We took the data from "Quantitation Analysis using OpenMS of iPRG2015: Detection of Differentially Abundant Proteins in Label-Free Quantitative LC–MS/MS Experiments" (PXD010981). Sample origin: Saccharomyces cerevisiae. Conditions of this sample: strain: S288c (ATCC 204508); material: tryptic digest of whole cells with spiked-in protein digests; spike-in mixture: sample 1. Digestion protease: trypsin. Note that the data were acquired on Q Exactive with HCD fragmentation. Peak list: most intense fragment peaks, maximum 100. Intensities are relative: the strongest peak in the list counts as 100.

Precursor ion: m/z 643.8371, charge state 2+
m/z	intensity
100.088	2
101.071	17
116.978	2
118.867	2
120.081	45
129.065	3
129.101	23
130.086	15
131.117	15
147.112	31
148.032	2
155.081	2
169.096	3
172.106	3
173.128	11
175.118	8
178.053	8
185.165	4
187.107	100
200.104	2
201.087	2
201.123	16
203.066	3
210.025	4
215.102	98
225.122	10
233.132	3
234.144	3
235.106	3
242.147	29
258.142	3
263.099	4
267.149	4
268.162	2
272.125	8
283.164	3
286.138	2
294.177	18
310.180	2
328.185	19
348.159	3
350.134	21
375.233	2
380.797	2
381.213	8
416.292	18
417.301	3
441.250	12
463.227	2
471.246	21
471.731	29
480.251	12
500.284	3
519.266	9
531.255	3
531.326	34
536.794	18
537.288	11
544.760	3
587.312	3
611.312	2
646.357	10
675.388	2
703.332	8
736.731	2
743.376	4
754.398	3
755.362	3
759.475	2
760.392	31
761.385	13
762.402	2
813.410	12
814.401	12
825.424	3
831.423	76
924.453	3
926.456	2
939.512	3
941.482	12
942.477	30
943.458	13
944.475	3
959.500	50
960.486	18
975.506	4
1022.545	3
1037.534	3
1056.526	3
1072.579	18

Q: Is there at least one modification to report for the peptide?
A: No modifications to list.

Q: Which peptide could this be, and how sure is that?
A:
1. DVIQANDDRLK [99%]

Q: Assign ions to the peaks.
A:
| m/z | ion |
|---|---|
| 187.107 | a2 |
| 215.102 | b2 |
| 831.423 | y7 |
| 959.500 | y8 |
| 531.326 | y4 |
| 760.392 | y6 |
| 147.112 | y1 |
| 942.477 | y8-NH3 |
| 242.147 | int. IQ |
| 471.731 | y8-NH3^2 |
| 129.101 | y1-H2O |
| 471.246 | y8-H2O^2 |
| 328.185 | b3 |
| 1072.579 | y9 |
| 536.794 | y9^2 |
| 416.292 | y3 |
| 101.071 | Q immonium |
| 130.086 | y1-NH3 |
| 814.401 | y7-NH3 |
| 813.410 | y7-H2O |
| 480.251 | y8^2 |
| 941.482 | y8-H2O |
| 646.357 | y5 |
| 743.376 | y6-NH3 |
| 310.180 | b3-H2O |
| 200.104 | int. QA |

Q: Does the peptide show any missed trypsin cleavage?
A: 1 skipped, after R9.

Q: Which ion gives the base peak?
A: m/z 187.107 is due to a2, that is, the first 2 residues (DV), charge 1+, minus CO.

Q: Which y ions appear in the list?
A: y1, y3, y4, y5, y6, y7, y8 and y9.

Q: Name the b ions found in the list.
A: b2 and b3.